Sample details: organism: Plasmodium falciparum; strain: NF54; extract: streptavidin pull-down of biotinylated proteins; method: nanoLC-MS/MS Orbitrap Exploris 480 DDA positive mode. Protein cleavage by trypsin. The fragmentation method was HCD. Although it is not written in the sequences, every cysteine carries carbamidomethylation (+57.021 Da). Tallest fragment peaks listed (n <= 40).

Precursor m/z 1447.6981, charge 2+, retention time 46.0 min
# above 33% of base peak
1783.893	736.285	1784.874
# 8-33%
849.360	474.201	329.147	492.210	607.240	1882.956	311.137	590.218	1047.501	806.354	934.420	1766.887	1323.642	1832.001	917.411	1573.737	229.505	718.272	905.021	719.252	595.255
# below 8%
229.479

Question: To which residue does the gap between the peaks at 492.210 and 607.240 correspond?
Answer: The spacing of 115.030 matches aspartate (D), whose residue mass is 115.027.

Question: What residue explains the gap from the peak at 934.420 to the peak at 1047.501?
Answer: The residue mass of leucine or isoleucine (L/I) is 113.084, which matches the gap of 113.081.

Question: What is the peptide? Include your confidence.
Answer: [+42.0106]-ANTYDELYVPLSYYILQNEGGNTSK (very high, 99%)

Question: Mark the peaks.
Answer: 311.137 (b3-H2O); 329.147 (b3); 474.201 (b4-H2O); 492.210 (b4); 590.218 (b5-NH3); 607.240 (b5); 718.272 (b6-H2O); 719.252 (b6-NH3); 736.285 (b6); 806.354 (y8); 849.360 (b7); 917.411 (y9-NH3); 934.420 (y9); 1047.501 (y10); 1323.642 (y12); 1573.737 (y14); 1766.887 (y16-NH3); 1783.893 (y16); 1882.956 (y17)